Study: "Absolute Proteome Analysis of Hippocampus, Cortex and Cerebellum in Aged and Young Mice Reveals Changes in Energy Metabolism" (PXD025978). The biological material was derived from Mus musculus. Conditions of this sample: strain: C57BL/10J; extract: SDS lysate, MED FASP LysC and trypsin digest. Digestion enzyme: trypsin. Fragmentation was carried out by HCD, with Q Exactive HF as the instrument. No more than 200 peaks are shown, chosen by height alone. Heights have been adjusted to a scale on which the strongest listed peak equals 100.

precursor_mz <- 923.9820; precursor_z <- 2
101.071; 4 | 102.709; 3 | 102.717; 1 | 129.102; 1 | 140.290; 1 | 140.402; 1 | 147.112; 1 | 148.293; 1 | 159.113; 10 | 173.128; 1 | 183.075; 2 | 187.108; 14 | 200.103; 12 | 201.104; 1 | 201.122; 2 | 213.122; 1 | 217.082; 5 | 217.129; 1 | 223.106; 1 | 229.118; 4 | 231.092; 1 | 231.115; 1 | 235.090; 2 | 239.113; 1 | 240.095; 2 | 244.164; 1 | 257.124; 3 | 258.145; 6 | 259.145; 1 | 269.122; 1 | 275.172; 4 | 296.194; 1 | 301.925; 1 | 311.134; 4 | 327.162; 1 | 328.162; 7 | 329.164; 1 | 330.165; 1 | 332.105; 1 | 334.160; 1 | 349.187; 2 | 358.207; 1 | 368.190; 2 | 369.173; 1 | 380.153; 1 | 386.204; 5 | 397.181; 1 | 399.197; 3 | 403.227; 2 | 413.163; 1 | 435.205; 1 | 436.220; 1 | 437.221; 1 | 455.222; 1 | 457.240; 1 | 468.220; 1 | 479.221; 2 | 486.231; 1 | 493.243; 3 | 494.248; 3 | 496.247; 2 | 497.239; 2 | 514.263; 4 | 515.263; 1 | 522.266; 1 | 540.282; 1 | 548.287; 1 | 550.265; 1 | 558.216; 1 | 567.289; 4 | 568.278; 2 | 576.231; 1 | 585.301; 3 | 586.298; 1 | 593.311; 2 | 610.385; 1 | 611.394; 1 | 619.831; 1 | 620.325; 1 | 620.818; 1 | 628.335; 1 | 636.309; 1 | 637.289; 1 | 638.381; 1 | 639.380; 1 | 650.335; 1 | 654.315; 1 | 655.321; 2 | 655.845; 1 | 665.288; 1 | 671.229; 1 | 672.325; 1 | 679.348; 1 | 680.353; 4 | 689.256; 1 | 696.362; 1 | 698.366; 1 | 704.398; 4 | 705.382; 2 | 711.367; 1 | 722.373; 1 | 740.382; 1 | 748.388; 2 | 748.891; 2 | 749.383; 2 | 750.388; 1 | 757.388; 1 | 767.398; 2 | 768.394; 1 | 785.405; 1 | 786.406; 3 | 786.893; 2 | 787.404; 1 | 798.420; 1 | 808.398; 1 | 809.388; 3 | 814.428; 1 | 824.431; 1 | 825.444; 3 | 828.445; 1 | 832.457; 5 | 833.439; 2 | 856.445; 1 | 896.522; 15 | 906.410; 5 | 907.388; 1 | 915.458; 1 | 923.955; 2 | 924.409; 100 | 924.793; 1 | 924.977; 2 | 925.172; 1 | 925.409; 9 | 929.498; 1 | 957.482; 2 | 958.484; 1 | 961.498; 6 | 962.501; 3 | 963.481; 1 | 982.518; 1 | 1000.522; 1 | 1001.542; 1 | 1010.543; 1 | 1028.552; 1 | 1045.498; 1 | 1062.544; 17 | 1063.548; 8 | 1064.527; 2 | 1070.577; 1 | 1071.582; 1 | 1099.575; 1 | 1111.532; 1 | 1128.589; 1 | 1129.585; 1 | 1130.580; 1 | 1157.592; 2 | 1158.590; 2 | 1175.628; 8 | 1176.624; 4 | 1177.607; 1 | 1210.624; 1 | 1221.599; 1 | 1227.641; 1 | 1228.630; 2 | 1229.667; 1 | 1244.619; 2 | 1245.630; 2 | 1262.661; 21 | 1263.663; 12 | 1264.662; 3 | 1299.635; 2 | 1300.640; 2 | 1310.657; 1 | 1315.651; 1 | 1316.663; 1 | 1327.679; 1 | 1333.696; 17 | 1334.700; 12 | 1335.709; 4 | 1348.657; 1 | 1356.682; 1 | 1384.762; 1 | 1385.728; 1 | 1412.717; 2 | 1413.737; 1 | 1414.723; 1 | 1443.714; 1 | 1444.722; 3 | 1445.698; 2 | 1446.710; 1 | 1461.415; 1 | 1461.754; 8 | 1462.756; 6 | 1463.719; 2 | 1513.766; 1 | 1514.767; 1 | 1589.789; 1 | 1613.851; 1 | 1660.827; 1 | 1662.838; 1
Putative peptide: SVAQQASLTEQRLTVES
Probability correct: 0.99
Other candidates: n/a
Modified residues: none | Share of listed intensity explained: 49% | Organism: Mus musculus | Measured neutral mass: 1845.949 Da | Stretches of unproven order: S1-V2, E16-S17
Assigned peaks:
imm Q	101.07
a2	159.11
internal SL-CO	173.13
b2	187.11
internal AQ	200.10
internal AQ+i	201.10
internal SL	201.12
y2-H2O	217.08
internal VE	229.12
y2	235.09
internal QQ	257.12
b3	258.15
internal AQQ	328.16
internal AQQ+i	329.16
internal TVE	330.17
y3	334.16
a4	358.21
b4-H2O	368.19
b4-NH3	369.17
b4	386.20
internal AQQA	399.20
y4	435.21
b5-H2O	496.25
b5-NH3	497.24
b5	514.26
b5+i	515.26
y5	548.29
b6-H2O	567.29
b6-NH3	568.28
b6	585.30
b12^2	650.34
b7-H2O	654.32
b7	672.33
b13-NH3^2	698.37
y6	704.40
y13-H2O^2	722.37
b14-H2O^2	748.39
b14-H2O^2+i	748.89
b8-H2O	767.40
b8-H2O+i	768.39
y14-H2O^2	786.41
y14-NH3^2	786.89
b15-NH3^2	798.42
y7	832.46
prec-NH3^2	915.46
y8	961.50
y8+i	962.50
y9	1062.54
y9+i	1063.55
y10	1175.63
y10+i	1176.62
y11	1262.66
y11+i	1263.66
y11+2i	1264.66
y12-NH3	1316.66
y12	1333.70
y12+i	1334.70
y12+2i	1335.71
y13-NH3	1444.72
y13	1461.75
y13+i	1462.76